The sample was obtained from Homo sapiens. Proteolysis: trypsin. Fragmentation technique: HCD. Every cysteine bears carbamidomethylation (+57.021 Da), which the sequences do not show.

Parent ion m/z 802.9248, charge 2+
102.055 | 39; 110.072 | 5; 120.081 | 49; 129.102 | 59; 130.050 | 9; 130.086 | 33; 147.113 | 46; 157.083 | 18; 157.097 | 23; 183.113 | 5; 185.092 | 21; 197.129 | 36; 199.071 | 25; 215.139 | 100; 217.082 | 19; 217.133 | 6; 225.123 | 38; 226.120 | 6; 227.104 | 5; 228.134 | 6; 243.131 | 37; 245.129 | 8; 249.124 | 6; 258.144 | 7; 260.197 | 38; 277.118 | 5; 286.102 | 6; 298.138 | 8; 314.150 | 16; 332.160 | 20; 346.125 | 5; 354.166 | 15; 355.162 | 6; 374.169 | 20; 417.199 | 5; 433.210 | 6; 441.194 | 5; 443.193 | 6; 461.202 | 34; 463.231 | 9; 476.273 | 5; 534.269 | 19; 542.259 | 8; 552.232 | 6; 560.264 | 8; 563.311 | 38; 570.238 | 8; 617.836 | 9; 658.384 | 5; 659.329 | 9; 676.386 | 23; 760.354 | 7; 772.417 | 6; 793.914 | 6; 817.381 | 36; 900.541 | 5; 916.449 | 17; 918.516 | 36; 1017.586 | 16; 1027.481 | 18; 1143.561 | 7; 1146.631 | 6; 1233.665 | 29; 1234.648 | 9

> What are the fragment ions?
147.113 = y1; 260.197 = y2; 476.273 = y4; 563.311 = y5; 676.386 = y6; 918.516 = y8; 1017.586 = y9; 1146.631 = y10; 1233.665 = y11; 243.131 = b2; 129.102 = y1-H2O; 130.086 = y1-NH3; 658.384 = y6-H2O; 225.123 = b2-H2O; 354.166 = b3-H2O; 441.194 = b4-H2O; 570.238 = b5-H2O; 102.055 = a1; 215.139 = a2; 793.914 = prec-H2O++; 199.071 = int(ES-H2O); 217.082 = int(ES); 346.125 = int(ESE); 417.199 = int(LSSE)

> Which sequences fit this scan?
{"ELESEVNKLSSELK": "99%"}